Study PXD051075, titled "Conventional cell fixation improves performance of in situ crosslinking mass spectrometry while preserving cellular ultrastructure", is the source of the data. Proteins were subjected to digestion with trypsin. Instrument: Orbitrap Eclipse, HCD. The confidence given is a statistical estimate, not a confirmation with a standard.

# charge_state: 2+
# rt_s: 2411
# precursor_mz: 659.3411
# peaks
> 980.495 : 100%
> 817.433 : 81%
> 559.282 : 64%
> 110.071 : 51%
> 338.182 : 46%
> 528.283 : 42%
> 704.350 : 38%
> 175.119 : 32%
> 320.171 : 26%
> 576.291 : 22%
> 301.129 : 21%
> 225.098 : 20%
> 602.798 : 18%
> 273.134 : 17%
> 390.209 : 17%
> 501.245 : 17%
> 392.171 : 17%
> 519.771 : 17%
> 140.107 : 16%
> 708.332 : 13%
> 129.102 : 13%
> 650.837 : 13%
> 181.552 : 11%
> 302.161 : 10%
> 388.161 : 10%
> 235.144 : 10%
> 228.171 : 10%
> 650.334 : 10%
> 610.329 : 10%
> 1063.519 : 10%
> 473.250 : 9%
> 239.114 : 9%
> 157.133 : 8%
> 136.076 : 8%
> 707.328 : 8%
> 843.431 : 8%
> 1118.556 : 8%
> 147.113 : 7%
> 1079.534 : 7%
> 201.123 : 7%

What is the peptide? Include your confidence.
LSHYLQK[+56.0262]GC[+57.0215]R
P(correct): 90%

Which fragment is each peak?
110.07 (imm(H)), 136.08 (imm(Y)), 175.12 (y1), 201.12 (b2), 225.10 (SH internal), 273.13 (HY-CO internal), 301.13 (HY internal), 320.17 (b3-H2O), 338.18 (b3), 388.16 (SHY internal), 392.17 (y3), 473.25 (a4), 501.25 (b4), 559.28 (y8^2), 576.29 (y4), 602.80 (y9^2), 650.33 (parent-H2O^2), 650.84 (parent-H2O^2 M+1), 704.35 (y5), 817.43 (y6), 980.50 (y7)

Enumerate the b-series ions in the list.
b2, b3 and b4.